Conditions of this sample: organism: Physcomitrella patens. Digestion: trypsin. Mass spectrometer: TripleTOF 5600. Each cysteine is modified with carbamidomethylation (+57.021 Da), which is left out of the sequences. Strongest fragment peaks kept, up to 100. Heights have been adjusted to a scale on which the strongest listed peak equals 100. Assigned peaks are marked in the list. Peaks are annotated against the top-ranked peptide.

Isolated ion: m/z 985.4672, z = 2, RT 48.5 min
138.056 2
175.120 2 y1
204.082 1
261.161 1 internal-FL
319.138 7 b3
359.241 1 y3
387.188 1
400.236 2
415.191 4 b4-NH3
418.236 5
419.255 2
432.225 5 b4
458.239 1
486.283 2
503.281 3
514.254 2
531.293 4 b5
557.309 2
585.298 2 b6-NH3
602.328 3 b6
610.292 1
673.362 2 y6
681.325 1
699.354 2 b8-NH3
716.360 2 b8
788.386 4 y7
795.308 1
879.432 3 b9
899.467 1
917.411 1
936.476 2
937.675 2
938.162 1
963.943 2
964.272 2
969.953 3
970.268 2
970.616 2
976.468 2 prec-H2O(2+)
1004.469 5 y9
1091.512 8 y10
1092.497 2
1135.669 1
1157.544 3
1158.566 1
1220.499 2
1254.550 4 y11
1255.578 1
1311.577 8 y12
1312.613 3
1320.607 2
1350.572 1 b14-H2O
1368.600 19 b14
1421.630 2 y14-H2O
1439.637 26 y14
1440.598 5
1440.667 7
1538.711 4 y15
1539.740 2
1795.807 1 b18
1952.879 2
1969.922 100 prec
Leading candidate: GNFLVAGGYSSEDANEAIR
Chance of being right: 99%
Could also be: nothing close
PTMs: none
Monoisotopic mass: 1968.9177 Da
Mass error: +1.1 ppm
Explained intensity: 74%
Backbone bonds with an ion: 13 of 18
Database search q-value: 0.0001
Observed mass: 1968.920 Da
Residues whose order the peaks leave open: G1-F3, S11-E12, N15-E16, A17-I18